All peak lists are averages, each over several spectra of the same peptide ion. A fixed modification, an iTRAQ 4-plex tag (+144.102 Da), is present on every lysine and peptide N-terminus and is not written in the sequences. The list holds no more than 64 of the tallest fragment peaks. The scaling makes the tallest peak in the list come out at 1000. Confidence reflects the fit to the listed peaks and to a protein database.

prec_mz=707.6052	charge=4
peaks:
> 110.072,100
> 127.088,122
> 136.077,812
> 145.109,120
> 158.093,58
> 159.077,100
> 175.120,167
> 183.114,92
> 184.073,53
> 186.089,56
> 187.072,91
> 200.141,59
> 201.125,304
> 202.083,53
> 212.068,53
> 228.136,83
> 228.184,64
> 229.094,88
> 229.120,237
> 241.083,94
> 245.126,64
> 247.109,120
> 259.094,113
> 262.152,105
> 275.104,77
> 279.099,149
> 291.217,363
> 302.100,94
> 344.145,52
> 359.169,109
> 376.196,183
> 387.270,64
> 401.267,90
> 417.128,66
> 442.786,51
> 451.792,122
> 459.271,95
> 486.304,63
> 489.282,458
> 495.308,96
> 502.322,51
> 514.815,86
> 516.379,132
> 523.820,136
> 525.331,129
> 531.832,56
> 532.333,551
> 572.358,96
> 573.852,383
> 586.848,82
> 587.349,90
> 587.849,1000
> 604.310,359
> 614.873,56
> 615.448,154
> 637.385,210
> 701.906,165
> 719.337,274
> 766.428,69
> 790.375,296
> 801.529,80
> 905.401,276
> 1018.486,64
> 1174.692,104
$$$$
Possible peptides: {"VKVWTSGQVEEYDLDADDINSR": "99%"}
Modifications: only the fixed ones
Elemental formula: C117[13C]6H191N31[15N]2O43
Calculated monoisotopic mass: 2826.3916 Da
Backbone bonds with an ion: 19 of 21
Order not fixed by the main ion series: V1-K2, Y12-D13
Peaks accounted for: 175.120 = y1+, 262.152 = y2+, 376.196 = y3+, 489.282 = y4+, 604.310 = y5+, 719.337 = y6+, 790.375 = y7+, 905.401 = y8+, 1018.486 = y9+, 516.379 = b2+, 615.448 = b3+, 801.529 = b4+, 401.267 = b4++, 451.792 = b5++, 495.308 = b6++, 523.820 = b7++, 1174.692 = b8+, 587.849 = b8++, 637.385 = b9++, 701.906 = b10++, 766.428 = b11++, 158.093 = y1-NH3+, 245.126 = y2-NH3+, 359.169 = y3-NH3+, 442.786 = b5-H2O++, 486.304 = b6-H2O++, 514.815 = b7-H2O++, 159.077 = internal DA-CO, 184.073 = internal NS-H2O, 186.089 = internal GQ, 187.072 = internal DA, 200.141 = internal QV-CO, 201.125 = internal VE-CO, 202.083 = internal NS, 228.136 = internal QV, 229.120 = internal VE, 241.083 = internal EE-H2O, 259.094 = internal EE, 279.099 = internal YD, 302.100 = internal DAD, 344.145 = internal DLD, 417.128 = internal DADD, 136.077 = immonium Y, 145.109 = tag ion

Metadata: Sample species: Plasmodium falciparum. Fragmentation: HCD.